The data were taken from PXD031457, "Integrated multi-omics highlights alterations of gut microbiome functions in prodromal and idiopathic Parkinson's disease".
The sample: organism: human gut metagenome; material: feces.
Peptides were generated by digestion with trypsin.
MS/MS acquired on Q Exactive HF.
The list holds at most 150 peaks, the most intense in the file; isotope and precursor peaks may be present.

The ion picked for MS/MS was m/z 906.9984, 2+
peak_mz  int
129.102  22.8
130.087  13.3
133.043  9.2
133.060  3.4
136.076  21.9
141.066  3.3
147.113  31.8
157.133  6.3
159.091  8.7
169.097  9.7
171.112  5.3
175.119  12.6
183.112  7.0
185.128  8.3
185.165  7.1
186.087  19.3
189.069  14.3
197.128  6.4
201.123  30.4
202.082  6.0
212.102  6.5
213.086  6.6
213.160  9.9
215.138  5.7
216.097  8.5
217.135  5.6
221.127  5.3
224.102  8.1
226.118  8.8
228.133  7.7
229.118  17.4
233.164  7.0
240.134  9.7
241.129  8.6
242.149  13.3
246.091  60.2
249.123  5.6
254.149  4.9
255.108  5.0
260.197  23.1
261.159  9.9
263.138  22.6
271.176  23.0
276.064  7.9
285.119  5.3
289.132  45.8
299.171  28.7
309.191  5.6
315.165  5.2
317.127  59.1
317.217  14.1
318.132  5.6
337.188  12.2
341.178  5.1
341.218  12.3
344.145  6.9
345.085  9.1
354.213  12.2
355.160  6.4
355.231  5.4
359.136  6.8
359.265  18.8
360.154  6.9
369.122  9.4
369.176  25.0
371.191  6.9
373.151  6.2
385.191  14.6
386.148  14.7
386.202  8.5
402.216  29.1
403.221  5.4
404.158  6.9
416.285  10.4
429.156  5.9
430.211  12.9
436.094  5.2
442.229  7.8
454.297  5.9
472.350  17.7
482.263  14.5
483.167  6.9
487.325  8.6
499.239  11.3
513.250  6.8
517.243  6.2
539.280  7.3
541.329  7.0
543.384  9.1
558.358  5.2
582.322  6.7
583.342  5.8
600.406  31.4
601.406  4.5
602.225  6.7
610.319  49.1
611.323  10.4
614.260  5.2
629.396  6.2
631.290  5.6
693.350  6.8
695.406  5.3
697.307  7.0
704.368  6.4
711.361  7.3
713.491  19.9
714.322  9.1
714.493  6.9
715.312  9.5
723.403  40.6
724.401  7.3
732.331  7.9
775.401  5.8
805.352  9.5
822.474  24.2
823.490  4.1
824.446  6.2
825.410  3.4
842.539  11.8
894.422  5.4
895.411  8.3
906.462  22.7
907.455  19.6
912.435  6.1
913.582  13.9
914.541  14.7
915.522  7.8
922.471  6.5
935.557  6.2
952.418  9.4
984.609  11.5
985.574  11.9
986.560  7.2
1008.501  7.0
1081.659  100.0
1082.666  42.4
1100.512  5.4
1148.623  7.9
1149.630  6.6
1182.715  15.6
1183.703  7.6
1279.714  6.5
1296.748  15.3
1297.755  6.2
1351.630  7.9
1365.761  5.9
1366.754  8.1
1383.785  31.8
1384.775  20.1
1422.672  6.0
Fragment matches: -
Best candidate: no confident match